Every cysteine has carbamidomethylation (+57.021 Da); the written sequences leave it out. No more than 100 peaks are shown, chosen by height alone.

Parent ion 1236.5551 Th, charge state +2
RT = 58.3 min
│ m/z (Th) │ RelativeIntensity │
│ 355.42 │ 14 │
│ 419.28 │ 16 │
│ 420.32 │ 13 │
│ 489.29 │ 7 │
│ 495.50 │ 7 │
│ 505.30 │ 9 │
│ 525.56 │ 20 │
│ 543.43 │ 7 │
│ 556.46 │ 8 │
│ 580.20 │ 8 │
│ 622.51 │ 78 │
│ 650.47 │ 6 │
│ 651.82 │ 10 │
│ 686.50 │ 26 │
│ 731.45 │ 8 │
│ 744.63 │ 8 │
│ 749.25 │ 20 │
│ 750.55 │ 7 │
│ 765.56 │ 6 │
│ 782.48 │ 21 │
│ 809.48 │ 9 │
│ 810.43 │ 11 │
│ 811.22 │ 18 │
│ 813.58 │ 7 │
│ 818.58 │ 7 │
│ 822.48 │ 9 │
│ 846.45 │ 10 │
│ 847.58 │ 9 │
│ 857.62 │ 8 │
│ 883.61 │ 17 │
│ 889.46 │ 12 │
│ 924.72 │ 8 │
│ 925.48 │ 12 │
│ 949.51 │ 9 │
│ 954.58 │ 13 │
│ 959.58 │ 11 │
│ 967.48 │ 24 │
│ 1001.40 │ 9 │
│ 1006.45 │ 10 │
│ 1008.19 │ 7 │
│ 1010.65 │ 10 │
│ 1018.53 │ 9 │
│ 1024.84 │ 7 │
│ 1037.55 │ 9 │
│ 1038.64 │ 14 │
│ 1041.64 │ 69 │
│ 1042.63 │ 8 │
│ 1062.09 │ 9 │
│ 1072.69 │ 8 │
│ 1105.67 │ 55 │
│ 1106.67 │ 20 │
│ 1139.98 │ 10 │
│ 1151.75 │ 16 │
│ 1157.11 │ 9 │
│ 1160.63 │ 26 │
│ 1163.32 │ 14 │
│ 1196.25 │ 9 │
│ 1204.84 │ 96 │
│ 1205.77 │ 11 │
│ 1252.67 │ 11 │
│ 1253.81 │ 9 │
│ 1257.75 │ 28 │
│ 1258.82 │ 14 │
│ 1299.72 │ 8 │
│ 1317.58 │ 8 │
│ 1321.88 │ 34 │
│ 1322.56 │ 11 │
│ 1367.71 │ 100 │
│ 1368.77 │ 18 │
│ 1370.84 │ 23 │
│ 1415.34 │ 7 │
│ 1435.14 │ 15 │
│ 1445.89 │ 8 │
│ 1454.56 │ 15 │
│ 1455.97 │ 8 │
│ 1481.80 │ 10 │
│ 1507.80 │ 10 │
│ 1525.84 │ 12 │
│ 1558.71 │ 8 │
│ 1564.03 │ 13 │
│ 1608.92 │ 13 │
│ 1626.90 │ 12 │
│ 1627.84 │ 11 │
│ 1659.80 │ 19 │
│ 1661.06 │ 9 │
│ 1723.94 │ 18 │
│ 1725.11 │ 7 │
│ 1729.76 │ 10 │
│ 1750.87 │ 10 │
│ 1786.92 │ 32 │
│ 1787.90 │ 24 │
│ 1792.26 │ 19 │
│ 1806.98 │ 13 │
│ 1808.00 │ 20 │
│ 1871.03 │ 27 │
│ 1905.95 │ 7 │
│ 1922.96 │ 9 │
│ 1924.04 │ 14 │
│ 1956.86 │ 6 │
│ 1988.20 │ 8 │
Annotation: [(419.28, "y3"), (686.50, "y6"), (846.45, "y7"), (1018.53, "y9"), (1105.67, "y10"), (1321.88, "y12"), (782.48, "y14 2+"), (1723.94, "y15"), (1871.03, "y16"), (1038.64, "b8"), (1151.75, "b9"), (1252.67, "b10"), (1367.71, "b11"), (1525.84, "b13"), (1626.90, "b14"), (1786.92, "b15"), (731.45, "b6-H2O"), (1507.80, "b13-H2O"), (1608.92, "b14-H2O"), (1922.96, "b17-H2O"), (1924.04, "b17-NH3"), (1010.65, "a8"), (1106.67, "y10 M+1"), (1253.81, "b10 M+1"), (1368.77, "b11 M+1"), (1627.84, "b14 M+1"), (1725.11, "y15 M+1"), (1787.90, "b15 M+1")]
Suggested sequence: VKDCVFCELTDSATCPGIPM[Oxidation]R
Confidence: favoured, 80%
Also possible: VKDCVFCELTDSATCP[Oxidation]GIPMR (outside chance, 15%)
These differ only in where the modification sits.
Protein match: Sperm acrosome associated 4 (SPACA4, D5K890) | Residues: 20-40 | Neutral mass: 2471.096 Da

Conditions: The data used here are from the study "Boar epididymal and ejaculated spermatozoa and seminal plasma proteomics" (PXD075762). Sampled organism(s): Sus scrofa domesticus. The protein sample was treated with trypsin for digestion. For these measurements the instrument was LTQ Orbitrap Velos and fragmentation was done by CID. The fragment scans are low resolution (about ±0.5 m/z).